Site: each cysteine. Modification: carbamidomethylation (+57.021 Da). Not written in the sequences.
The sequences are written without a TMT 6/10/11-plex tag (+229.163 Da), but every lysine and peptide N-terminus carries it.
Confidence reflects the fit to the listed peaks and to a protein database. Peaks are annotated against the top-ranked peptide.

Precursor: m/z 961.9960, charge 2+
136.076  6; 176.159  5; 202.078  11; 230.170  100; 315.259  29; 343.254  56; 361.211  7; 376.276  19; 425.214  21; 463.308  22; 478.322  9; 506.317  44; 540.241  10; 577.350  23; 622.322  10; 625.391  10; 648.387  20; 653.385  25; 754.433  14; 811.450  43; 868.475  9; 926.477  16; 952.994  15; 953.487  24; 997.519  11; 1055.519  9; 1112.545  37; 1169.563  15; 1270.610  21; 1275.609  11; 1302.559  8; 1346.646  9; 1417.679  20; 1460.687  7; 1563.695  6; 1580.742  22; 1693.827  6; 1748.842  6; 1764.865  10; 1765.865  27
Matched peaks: 376.276: y1 +K, 463.308: y2 +S, 577.350: y3 +N, 648.387: y4 +A, 811.450: y5 +Y, 926.477: y6 +D, 1055.519: y7 +E, 1169.563: y8 +N, 1270.610: y9 +T, 1417.679: y10 +F, 1580.742: y11 +Y, 343.254: b1 +L, 506.317: b2 +Y, 653.385: b3 +F, 754.433: b4 +T, 868.475: b5 +N, 997.519: b6 +E, 1112.545: b7 +D, 1275.609: b8 +Y, 1346.646: b9 +A, 1460.687: b10 +N, 315.259: a1, 478.322: a2, 625.391: a3, 952.994: precursor-H2O^2+, 953.487: precursor-NH3^2+, 136.076: Y immonium, 230.170: intact tag
Assignment: LYFTNEDYANSK - high
Modifications: only the fixed ones
Formula: C82[13C]8H133N17[15N]2O27
Calculated mass: 1921.9827 Da
Error: -2.8 ppm
Cleavages seen: 11 of 11
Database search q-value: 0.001
Precursor neutral mass: 1921.977 Da
Order taken from the database: none

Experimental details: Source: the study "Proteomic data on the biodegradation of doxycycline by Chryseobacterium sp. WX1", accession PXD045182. Sample origin: Chryseobacterium sp. P567. The sample: strain: WX1; material: cells; time: 24 h; medium: doxycycline degradation medium. For digestion, trypsin was used. Fragmentation: HCD; instrument: Orbitrap Exploris 480.